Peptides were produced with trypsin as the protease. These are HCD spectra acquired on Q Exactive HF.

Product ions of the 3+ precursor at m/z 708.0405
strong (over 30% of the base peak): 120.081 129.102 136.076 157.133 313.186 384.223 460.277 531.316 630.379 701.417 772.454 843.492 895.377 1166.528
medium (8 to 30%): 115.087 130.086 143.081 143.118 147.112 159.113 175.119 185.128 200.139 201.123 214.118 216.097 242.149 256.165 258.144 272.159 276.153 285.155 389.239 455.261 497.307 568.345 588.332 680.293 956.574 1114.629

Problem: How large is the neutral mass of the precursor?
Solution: The expression (m/z − 1.00728) × 3 evaluates to 2121.100 Da.

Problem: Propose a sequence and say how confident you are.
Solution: FKSDSDTNISAIAAAVAAIEK
How sure: 0.99

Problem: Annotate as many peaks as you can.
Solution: AA-CO internal at 115.087, imm. F at 120.081, y1-H2O at 129.102, y1-NH3 at 130.086, AA internal at 143.081, y1 at 147.112, AI-CO internal at 157.133, AI internal at 185.128, IS internal at 201.123, AAA internal at 214.118, TN internal at 216.097, AAV internal at 242.149, AIA internal at 256.165, y2-H2O at 258.144, ISA internal at 272.159, y2 at 276.153, AAAV internal at 313.186, y3 at 389.239, y4 at 460.277, y5 at 531.316, y6 at 630.379, b6 at 680.293, y7 at 701.417, y8 at 772.454, y9 at 843.492, b8 at 895.377, y10 at 956.574, b11 at 1166.528

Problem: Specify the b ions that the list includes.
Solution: b6, b8 and b11.

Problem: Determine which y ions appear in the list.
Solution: y1, y2, y3, y4, y5, y6, y7, y8, y9 and y10.

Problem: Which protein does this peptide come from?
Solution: Uncharacterized protein (PCOR1329_LOCUS36283, A0ABN9T7B2, Prorocentrum cordatum), residues 135 to 155.